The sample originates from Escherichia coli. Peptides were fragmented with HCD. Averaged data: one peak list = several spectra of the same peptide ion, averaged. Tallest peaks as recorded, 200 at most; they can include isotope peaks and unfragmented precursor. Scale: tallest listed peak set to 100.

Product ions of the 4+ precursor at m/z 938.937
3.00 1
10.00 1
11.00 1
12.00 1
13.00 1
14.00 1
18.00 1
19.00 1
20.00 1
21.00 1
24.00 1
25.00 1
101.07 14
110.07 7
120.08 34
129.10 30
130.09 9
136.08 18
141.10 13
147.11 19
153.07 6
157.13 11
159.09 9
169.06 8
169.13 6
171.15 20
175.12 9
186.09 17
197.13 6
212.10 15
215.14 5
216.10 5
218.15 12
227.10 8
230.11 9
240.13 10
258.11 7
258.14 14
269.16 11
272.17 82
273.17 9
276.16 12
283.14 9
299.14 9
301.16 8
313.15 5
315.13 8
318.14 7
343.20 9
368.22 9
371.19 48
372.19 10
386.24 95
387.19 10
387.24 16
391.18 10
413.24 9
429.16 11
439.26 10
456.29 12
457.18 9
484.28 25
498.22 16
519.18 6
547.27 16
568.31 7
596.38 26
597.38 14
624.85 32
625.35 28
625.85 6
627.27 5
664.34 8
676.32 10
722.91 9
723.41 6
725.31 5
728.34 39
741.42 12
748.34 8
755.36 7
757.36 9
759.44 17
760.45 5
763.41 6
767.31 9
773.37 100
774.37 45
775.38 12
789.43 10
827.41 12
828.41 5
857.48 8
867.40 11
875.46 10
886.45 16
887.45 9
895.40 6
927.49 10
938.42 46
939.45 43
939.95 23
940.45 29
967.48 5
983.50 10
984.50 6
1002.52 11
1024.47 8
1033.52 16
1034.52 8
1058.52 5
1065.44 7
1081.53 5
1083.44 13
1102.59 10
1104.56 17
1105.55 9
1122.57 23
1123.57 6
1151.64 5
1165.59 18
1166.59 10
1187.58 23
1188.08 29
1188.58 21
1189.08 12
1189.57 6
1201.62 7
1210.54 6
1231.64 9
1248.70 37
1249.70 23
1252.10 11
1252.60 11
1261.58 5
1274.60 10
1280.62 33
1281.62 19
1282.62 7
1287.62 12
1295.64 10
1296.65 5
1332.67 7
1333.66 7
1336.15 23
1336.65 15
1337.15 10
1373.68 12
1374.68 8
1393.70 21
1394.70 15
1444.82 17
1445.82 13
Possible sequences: {"GQEGM(ox)TFSTQPAGAPDTDWLADKDIAFLPEGVDEK": "highly likely, 90%"}
Modifications: oxidation on M5; Elemental formula: C164H246N40O59S; Explained intensity: 30%; Protein: Toxin-antitoxin biofilm protein TabA (tabA, P0AF96); Residues whose order the peaks leave open: G1-Q2, G4-M5, T6-F7, S8-Q10, P11-A14, P15-D16, T17-K23, D24-I25, G31-V32
Labelled peaks: 773.37 = y7 | 774.37 = y7 13C | 120.08 = immonium F | 129.10 = y1-H2O | 1188.08 = y21^2+ 13C | 1187.58 = y21^2+ | 1188.58 = y21^2+ 13C2 | 147.11 = y1 | 186.09 = b2 | 1104.56 = y10 | 886.45 = y8 | 547.27 = y5 | 498.22 = int(PEGVD) | 1033.52 = y9 | 101.07 = immonium Q | 258.14 = y2-H2O | 1083.44 = b10 | 775.38 = y7 13C2 | 276.16 = y2 | 1189.08 = y21^2+ 13C3 | 429.16 = int(PDTD) | 676.32 = y6 | 387.19 = y7^2+ | 391.18 = y3 | 130.09 = y1-NH3 | 1105.55 = y10 13C | 159.09 = immonium W | 767.31 = b7 | 887.45 = y8 13C | 315.13 = b3 | 1034.52 = y9 13C | 169.06 = b2-NH3 | 1332.67 = y12 | 755.36 = y7-H2O | 1065.44 = b10-H2O | 1333.66 = y12 13C | 519.18 = b5 | 627.27 = int(PEGVDE) | 1081.53 = y19^2+